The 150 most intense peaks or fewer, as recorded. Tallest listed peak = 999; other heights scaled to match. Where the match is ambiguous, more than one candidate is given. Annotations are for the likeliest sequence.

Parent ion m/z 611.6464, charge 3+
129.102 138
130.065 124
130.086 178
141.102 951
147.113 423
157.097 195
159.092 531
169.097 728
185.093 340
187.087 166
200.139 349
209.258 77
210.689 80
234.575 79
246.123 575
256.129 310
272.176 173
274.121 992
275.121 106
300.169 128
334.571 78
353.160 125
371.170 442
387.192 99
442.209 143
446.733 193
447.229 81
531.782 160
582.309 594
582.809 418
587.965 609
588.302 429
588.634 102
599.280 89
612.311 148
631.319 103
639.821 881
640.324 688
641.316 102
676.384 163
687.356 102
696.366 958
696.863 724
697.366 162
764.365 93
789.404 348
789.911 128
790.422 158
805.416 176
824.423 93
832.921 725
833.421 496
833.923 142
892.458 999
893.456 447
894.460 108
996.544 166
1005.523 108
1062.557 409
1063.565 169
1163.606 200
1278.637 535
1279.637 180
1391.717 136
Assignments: 147.113: y1 +K, 676.384: y5, 805.416: y6 +E, 892.458: y7 +S, 446.733: y7²⁺, 1005.523: y8 +L, 1062.557: y9 +G, 531.782: y9²⁺, 1163.606: y10 +T, 582.309: y10²⁺, 1278.637: y11 +D, 639.821: y11²⁺, 1391.717: y12 +I, 696.366: y12²⁺, 789.404: y13²⁺ +W, 832.921: y14²⁺ +S, 587.965: y15³⁺ +P, 169.097: b2 +AP, 256.129: b3 +S, 442.209: b4 +W, 129.102: y1-H2O, 130.086: y1-NH3, 631.319: y11-NH3²⁺, 687.356: y12-H2O²⁺, 141.102: a2, 157.097: internal-PS-CO, 185.093: internal-PS, 246.123: internal-SW-CO, 272.176: internal-WI-CO, 274.121: internal-SW, 300.169: internal-WI, 353.160: internal-PSW-H2O, 371.170: internal-PSW, 599.280: internal-PSWID, 159.092: immonium W, 275.121: internal-SW M+1, 582.809: y10²⁺ M+1, 588.302: y15³⁺ M+1, 588.634: y15³⁺ M+2, 640.324: y11²⁺ M+1, 696.863: y12²⁺ M+1, 697.366: y12²⁺ M+2, 789.911: y13²⁺ M+1, 833.421: y14²⁺ M+1, 833.923: y14²⁺ M+2, 893.456: y7 M+1, 894.460: y7 M+2, 1063.565: y9 M+1, 1279.637: y11 M+1
Proposed peptide: APSWIDTGLSEMRLEK, 99%
Modified residues: none; Molecular formula: C80H129N21O26S; Mass error: +1.9 ppm; Intensity explained: 91%; Observed mass: 1831.917 Da

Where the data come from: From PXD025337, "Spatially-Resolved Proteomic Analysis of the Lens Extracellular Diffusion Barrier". The sample material stems from Bos taurus. Experimental condition: material: lens cortex (laser capture microdissected). Protease: trypsin. Mass spectrometer Q Exactive Plus, fragmentation HCD.